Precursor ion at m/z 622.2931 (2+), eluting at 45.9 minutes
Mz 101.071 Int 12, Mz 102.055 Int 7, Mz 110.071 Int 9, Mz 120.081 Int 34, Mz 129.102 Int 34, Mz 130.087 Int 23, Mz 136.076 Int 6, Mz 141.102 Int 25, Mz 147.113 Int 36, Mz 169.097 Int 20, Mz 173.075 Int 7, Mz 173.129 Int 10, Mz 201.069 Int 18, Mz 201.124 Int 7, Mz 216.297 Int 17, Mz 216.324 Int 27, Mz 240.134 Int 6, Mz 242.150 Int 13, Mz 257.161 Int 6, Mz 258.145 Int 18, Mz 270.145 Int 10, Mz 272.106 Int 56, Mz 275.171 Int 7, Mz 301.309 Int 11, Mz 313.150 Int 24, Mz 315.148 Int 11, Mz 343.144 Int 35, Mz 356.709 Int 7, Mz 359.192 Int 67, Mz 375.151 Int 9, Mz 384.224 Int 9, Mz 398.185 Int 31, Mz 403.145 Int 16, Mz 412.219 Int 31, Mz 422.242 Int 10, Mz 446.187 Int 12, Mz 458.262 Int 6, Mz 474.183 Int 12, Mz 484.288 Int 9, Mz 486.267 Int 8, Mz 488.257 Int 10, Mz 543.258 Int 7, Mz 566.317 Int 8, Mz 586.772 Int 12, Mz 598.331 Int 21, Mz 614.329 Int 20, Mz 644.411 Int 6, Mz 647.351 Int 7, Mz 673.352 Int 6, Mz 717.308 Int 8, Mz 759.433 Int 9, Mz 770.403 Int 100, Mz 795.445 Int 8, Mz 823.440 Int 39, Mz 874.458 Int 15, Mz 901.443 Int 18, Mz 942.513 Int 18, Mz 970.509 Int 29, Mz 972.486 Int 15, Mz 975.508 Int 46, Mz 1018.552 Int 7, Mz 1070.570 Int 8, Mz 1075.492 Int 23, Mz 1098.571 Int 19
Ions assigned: 147.113 y1, 359.192 y3, 458.262 y4, 673.352 y6, 770.403 y7, 901.443 y8, 972.486 y9, 1075.492 y10, 586.772 y11^2, 169.097 b2, 272.106 b3, 343.144 b4, 474.183 b5, 129.102 y1-H2O, 130.087 y1-NH3, 141.102 a2, 315.148 a4, 446.187 a5, 313.150 int. PSQ, 403.145 int. PCAM, 412.219 int. PSQV, 101.071 immonium Q
Candidate: APCAMPSQVPDK
Match probability: 0.99
Calculated mass: 1242.5737 Da
Explained intensity: 51%
Protein match: Astrotactin-1 (Astn1, Q61137)
Organism: Mus musculus
Measured neutral mass: 1242.572 Da

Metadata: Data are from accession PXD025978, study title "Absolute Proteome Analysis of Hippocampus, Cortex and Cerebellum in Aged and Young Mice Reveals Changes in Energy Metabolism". Species: Mus musculus. Sample details: strain: C57BL/10J; extract: SDS lysate, MED FASP LysC and trypsin digest. Proteins were subjected to digestion with trypsin. Recorded with HCD fragmentation (instrument: Q Exactive HF).